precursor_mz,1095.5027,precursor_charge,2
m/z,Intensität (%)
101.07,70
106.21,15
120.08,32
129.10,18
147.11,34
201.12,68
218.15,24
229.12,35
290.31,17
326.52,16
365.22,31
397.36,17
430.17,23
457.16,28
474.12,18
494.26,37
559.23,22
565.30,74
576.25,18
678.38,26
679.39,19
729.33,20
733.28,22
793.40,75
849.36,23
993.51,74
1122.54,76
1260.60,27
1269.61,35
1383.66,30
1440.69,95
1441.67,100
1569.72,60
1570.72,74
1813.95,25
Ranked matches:
* SSQGNFEGNFESLDLAEFAK (confident, 99%)
Modified residues: none | Calculated mass: 2188.9913 Da | Explained intensity: 74% | Bond coverage: 13 of 19 | Protein match: FUN14 domain-containing protein 2 (FUNDC2, Q9BWH2) | Precursor neutral mass: 2188.991 Da | Stretches of unproven order: S1-F6, S12-L13
Marked peaks:
- 1440.69: y13
- 1122.54: y10
- 793.40: y7
- 565.30: y5
- 1570.72: y14 iso1
- 993.51: y9
- 101.07: Imm-Q
- 201.12: y2-NH3
- 1569.72: y14
- 494.26: y4
- 229.12: LD internal
- 1269.61: y11
- 147.11: y1
- 120.08: Imm-F
- 365.22: y3
- 1383.66: y12
- 457.16: b5-NH3
- 678.38: y6
- 218.15: y2
- 733.28: b7-NH3
- 129.10: y1-H2O

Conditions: The analysed material came from Homo sapiens. Conditions of this sample: method: Q Exactive, LC-MS/MS. Peptides were fragmented with HCD.